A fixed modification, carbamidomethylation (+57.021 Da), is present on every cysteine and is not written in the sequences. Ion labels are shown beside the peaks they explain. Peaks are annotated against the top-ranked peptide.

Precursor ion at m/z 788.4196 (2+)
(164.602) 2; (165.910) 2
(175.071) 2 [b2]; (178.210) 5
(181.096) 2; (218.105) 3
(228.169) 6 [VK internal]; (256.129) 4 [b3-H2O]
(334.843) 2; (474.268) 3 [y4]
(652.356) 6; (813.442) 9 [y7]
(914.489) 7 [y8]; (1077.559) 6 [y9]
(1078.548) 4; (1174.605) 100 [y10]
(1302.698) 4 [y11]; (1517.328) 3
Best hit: SSVKPYTPLELEGR
Match probability: 99%
Modified residues: none
Elemental formula: C70H114N18O23
Theoretical neutral mass: 1574.8304 Da
From protein: cytochrome-c oxidase (Fjoh_2537, A5FGW0)
Position in protein: 528-541
Taxon: Flavobacterium johnsoniae
Precursor neutral mass: 1574.825 Da
Order taken from the database: P8-E10, L11-R14

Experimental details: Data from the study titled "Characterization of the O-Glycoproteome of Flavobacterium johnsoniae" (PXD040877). The biological source of the sample is Flavobacterium johnsoniae UW101. Cells fractionated into membrane, soluble and culture fluid; SDS-PAGE, 12 gel bands excised, in-gel trypsin digestion; label-free LC-MS/MS on Orbitrap Fusion Lumos. Sample details: strain: UW101; extract: SDS-PAGE gel bands, trypsin digest. Proteolytic enzyme: trypsin. These spectra were measured on Orbitrap Fusion Lumos.